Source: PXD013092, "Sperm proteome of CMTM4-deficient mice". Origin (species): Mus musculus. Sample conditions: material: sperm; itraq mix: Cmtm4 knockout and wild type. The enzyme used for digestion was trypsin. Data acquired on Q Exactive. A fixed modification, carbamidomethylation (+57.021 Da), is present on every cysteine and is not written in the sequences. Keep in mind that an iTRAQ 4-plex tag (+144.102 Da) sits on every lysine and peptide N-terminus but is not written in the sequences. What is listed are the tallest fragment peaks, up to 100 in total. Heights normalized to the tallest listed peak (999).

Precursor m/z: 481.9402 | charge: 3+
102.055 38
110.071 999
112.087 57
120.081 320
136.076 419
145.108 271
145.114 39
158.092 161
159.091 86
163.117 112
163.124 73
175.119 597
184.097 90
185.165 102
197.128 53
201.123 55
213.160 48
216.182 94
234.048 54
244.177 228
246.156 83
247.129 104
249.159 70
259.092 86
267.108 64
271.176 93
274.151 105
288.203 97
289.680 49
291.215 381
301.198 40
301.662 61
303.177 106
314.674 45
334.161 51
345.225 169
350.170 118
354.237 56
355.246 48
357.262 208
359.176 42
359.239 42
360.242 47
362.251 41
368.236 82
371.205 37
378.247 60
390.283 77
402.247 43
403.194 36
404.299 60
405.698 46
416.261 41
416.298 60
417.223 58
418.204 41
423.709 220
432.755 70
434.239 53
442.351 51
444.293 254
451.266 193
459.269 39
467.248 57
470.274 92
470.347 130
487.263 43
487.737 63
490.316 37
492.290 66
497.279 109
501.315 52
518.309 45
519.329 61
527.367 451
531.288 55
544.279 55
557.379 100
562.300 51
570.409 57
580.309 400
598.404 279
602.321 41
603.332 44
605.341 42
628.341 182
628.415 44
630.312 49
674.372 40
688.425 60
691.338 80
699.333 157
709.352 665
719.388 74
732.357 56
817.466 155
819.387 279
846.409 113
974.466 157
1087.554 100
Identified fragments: 175.119 y1 +R | 288.203 y2 +I | 451.266 y3 +Y | 580.309 y4 +E | 709.352 y5 +E | 846.409 y6 +H | 423.709 y6^2 | 974.466 y8 +GA | 487.737 y8^2 | 1087.554 y9 +L | 544.279 y9^2 | 244.177 b1 +V | 357.262 b2 +I | 470.347 b3 +L | 527.367 b4 +G | 598.404 b5 +A | 368.236 b6^2 +H | 432.755 b7^2 +E | 497.279 b8^2 +E | 158.092 y1-17 | 271.176 y2-17 | 434.239 y3-17 | 562.300 y4-18 | 691.338 y5-18 | 216.182 a1 | 442.351 a3 | 570.409 a5 | 259.092 internal-EE | 267.108 internal-HE | 102.055 imm(E) | 110.071 imm(H) | 112.087 imm(R-17) | 136.076 imm(Y) | 145.108 whole tag
Top hit: VILGAHEEYIR
Reliability: very strong, 99%
Mods: only the fixed ones
Chemical formula: C63[13C]3H106N17[15N]O18
Calculated monoisotopic mass: 1442.8003 Da
Precursor error: -1.1 ppm
Explained intensity: 56%
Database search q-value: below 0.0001
Protein match: Plasminogen (Plg, P20918)
Residues: 637-647
Measured neutral mass: 1442.799 Da